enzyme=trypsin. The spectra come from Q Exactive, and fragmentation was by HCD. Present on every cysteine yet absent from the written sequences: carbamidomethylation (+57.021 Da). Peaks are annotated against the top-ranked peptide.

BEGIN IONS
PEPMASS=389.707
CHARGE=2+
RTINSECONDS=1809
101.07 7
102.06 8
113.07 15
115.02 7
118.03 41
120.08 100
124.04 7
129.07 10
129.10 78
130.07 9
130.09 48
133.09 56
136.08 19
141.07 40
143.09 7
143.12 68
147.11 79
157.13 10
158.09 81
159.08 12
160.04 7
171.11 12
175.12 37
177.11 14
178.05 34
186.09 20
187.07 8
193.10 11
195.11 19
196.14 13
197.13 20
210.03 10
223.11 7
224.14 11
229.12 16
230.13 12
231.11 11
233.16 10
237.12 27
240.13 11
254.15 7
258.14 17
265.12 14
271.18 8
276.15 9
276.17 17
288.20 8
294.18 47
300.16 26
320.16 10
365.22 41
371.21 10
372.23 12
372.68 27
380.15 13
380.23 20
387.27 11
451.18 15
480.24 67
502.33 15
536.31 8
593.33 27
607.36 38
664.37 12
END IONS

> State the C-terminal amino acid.
It is lysine (K).

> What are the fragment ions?
147.11 -> y1 | 294.18 -> y2 | 365.22 -> y3 | 480.24 -> y4 | 593.33 -> y5 | 664.37 -> y6 | 186.09 -> b2 | 129.10 -> y1-H2O | 130.09 -> y1-NH3 | 276.17 -> y2-H2O | 158.09 -> a2 | 271.18 -> a3 | 300.16 -> int(ALD) | 120.08 -> imm(F)

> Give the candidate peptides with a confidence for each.
* NALDAFK, confident, 99%

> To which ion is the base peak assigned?
The peak at m/z 120.08 is assigned to imm(F), which represents the immonium ion of phenylalanine.